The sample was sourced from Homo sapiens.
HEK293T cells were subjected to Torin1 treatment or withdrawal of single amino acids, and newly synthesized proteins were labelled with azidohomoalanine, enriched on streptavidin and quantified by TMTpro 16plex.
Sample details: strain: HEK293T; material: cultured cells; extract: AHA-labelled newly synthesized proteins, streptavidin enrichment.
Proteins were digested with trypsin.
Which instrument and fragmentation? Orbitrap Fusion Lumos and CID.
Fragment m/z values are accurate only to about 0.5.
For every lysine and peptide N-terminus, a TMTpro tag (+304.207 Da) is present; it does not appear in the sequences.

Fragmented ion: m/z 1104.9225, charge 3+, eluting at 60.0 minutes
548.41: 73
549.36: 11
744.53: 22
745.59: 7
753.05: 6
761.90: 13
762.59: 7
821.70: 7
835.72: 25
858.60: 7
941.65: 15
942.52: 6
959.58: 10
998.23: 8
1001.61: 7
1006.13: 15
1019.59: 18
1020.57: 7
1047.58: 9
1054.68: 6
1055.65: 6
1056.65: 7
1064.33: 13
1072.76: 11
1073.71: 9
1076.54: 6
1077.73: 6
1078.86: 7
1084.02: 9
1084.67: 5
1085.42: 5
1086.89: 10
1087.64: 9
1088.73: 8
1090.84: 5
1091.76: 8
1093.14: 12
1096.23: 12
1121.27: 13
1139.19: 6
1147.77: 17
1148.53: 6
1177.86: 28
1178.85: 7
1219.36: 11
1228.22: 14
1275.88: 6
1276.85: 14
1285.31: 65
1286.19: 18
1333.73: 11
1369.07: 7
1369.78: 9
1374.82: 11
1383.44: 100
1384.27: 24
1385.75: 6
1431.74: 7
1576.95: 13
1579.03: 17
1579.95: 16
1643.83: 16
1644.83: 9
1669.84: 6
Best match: GSVPLSSSPPATHFPDETEITNPVPK, 0.99
Monoisotopic mass: 3311.7535 Da | Error: -2.4 ppm | Explained intensity: 64% | Bond coverage: 10 of 25 | Protein match: DNA topoisomerase 2-alpha (TOP2A, P11388) | Measured neutral mass: 3311.746 Da | Order not fixed by the main ion series: G1-S8, P9-T12, P15-T18, V24-K26
Matched peaks:
  548.41 y2 or b3
  744.53 y4
  745.59 y4 13C
  753.05 b13-18^2
  761.90 b13^2
  835.72 b14^2
  858.60 y5
  941.65 b16^2 or y6-18
  959.58 y6
  1001.61 b8-18
  1006.13 b17^2 or y15-18^2
  1019.59 b8
  1020.57 b8 13C
  1047.58 b18-18^2
  1054.68 y7-18
  1056.65 b18^2
  1072.76 y7
  1073.71 y7 13C
  1121.27 b19^2
  1147.77 y18^2
  1177.86 b20^2
  1219.36 b21-18^2
  1228.22 b21^2
  1285.31 b22^2
  1333.73 b23^2
  1383.44 y23^2 or b24^2
  1385.75 b12
  1643.83 y12
  1644.83 y12 13C
  1669.84 b14